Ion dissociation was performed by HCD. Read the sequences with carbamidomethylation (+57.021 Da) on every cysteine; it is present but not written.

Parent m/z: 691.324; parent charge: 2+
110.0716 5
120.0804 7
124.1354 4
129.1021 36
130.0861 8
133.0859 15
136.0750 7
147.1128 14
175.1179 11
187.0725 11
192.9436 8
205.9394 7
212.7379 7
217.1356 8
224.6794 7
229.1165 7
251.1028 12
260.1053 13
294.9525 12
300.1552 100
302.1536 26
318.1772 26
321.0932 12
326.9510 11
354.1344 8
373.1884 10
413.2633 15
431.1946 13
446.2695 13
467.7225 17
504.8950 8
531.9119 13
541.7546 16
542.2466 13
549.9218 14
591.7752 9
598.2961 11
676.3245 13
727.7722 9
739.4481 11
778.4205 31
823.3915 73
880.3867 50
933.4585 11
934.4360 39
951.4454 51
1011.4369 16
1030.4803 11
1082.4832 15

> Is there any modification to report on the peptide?
None.

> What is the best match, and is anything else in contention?
ADLMQFDDKGNK (confidence 99%)

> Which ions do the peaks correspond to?
- 300.1552: b3
- 823.3915: y7
- 951.4454: y8
- 934.4360: y8-NH3
- 129.1021: y1-H2O
- 318.1772: y3
- 467.7225: y8-NH3++
- 541.7546: y9++
- 1082.4832: y9
- 147.1128: y1
- 431.1946: b4
- 676.3245: y6
- 260.1053: int(MQ)
- 446.2695: y4
- 187.0725: b2
- 598.2961: y10++
- 933.4585: y8-H2O
- 373.1884: int(LMQ)
- 130.0861: y1-NH3
- 120.0804: imm(F)
- 229.1165: int(DL)

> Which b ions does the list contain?
b2, b3 and b4.

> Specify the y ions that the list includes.
y1, y3, y4, y6, y7, y8, y9 and y10.

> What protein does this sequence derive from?
Rho GTPase-activating protein 19 (ARHGAP19, Q14CB8), residues 204 to 215.

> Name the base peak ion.
That's b3 at m/z 300.1552, in other words the first 3 residues (ADL), charge 1+.